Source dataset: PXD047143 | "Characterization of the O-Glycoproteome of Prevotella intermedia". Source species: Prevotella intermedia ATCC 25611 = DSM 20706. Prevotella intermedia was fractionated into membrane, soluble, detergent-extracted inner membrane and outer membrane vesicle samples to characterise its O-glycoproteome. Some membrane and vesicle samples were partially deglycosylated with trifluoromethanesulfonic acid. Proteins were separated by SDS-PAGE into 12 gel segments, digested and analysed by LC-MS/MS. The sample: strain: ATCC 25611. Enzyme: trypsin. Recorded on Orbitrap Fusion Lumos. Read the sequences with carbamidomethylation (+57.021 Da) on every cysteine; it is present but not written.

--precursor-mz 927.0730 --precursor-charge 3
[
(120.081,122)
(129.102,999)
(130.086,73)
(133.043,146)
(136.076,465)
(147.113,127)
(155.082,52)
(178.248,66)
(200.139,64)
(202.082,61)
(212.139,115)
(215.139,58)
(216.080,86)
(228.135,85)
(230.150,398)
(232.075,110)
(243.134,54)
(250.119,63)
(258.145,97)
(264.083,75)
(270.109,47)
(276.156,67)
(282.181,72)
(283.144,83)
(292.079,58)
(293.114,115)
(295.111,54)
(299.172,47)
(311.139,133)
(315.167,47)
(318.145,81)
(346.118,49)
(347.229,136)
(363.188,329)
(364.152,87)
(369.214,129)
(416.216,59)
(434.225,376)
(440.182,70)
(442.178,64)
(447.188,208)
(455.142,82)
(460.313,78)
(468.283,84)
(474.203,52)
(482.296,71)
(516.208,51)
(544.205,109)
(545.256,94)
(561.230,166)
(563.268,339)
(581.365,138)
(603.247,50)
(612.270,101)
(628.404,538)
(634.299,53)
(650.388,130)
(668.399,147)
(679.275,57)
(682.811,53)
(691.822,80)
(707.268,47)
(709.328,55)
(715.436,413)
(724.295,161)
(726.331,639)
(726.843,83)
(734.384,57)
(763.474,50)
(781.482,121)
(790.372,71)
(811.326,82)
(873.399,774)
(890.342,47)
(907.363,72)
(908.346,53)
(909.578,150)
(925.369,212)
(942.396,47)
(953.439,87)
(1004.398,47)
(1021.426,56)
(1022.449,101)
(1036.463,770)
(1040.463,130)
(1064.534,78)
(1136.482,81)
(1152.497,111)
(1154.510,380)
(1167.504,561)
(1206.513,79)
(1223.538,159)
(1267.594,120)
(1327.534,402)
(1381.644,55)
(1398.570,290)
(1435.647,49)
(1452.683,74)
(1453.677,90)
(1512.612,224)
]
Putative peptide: TKPGYENYSNLNACMYFYEASEK
How sure: high, 99%
PTMs: only the fixed ones
Elemental formula: C123H175N29O41S2
Calculated mass: 2778.1942 Da
Precursor mass error: +1.1 ppm
Explained intensity: 72%
Interpreted peaks:
F immonium	120.081
y1-H2O	129.102
y1-NH3	130.086
C(cam) immonium	133.043
Y immonium	136.076
y1	147.113
internal PG	155.082
internal NL-CO	200.139
internal SN	202.082
b2-H2O	212.139
internal NL	228.135
b2	230.150
internal AC	232.075
y2-H2O	258.145
internal CM-CO	264.083
y2	276.156
internal YF-CO	283.144
internal CM	292.079
internal YE	293.114
internal MY	295.111
internal LNA	299.172
internal YF	311.139
internal SNL	315.167
internal PGY	318.145
internal NAC	346.118
y3	363.188
internal YEA	364.152
y4-H2O	416.216
y4	434.225
internal FYE	440.182
internal MYF	442.178
internal PGYE	447.188
internal CMY	455.142
internal YFY	474.203
y5-H2O	545.256
internal PGYEN	561.230
y5	563.268
internal YFYE	603.247
b11(2+)	634.299
b12-NH3(2+)	682.811
internal PGYENY	724.295
y6	726.331
b13(2+)	726.843
b7	790.372
y7	873.399
b8	953.439
b9-H2O	1022.449
y8	1036.463
b9	1040.463
b10	1154.510
y9	1167.504
b11	1267.594
y10	1327.534
b12	1381.644
y11	1398.570
b13-NH3	1435.647
b13	1452.683
b13 13C	1453.677
y12	1512.612